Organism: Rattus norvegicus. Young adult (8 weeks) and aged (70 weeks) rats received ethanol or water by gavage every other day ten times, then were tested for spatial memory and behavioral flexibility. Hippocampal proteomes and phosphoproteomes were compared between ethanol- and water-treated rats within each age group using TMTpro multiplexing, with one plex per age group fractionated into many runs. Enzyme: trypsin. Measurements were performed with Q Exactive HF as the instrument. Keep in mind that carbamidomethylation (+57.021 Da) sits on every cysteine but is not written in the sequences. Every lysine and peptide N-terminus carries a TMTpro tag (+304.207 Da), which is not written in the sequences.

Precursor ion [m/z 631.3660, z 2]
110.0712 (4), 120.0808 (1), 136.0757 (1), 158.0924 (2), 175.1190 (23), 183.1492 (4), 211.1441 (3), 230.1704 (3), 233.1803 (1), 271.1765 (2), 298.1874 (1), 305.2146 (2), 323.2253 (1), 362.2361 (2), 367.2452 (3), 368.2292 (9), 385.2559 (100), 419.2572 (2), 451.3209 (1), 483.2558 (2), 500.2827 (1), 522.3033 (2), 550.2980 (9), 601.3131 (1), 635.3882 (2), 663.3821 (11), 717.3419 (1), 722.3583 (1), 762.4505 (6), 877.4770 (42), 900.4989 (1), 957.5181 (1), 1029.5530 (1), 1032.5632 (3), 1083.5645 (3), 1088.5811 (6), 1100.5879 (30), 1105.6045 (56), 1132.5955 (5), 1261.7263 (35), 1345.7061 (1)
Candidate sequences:
* GGMIVDPLR (prob. 0.99)
Mods: only the fixed ones | Theoretical neutral mass: 1260.7185 Da | Precursor error: -0.8 ppm | Explained intensity: 68% | Cleavages seen: 7 of 8 | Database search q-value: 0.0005 | Protein match: Proteasome inhibitor PI31 subunit (Psmf1, Q5XIU5) | Residues whose order the peaks leave open: P7-L8
Fragment assignments:
ion	m/z
y1 +R	175.1190
y3 +PL	385.2559
y4 +D	500.2827
y8	900.4989
b1 +G	362.2361
b2 +G	419.2572
b3 +M	550.2980
b4 +I	663.3821
b5 +V	762.4505
b6 +D	877.4770
y1-NH3	158.0924
y2-NH3	271.1765
y3-H2O	367.2452
y3-NH3	368.2292
y4-NH3	483.2558
a3	522.3033
a4	635.3882
p	1261.7263
int. PL-CO	183.1492
int. PL	211.1441
tag ion	305.2146